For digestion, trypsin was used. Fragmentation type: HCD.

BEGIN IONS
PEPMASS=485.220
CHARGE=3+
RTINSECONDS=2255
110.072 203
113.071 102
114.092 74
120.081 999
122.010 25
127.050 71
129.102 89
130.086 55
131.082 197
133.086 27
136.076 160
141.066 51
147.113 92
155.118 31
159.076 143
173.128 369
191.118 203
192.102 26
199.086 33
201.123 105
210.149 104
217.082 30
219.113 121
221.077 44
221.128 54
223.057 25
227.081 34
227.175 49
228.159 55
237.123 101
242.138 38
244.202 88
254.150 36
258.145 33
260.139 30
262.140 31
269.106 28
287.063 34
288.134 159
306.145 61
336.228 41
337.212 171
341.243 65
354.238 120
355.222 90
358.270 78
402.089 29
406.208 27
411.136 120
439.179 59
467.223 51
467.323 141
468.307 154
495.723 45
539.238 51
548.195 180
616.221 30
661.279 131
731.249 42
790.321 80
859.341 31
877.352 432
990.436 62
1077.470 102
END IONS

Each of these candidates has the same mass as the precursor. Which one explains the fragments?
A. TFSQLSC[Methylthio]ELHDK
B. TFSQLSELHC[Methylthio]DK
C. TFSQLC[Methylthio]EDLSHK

Option B. Match counts for b and y ions: 7 for A, 10 for B and 5 for C.

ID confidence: fairly confident
Assignments:
- y1, 147.113
- y2, 262.140
- y3, 411.136
- y4, 548.195
- y5, 661.279
- y6, 790.321
- y7, 877.352
- y7++, 439.179
- y8, 990.436
- y8++, 495.723
- y1-H2O, 129.102
- y1-NH3, 130.086
- y7-H2O, 859.341
- a2, 221.128
- internal HC[Methylthio]D, 402.089
- internal SELH, 467.223
- imm H, 110.072
- imm F, 120.081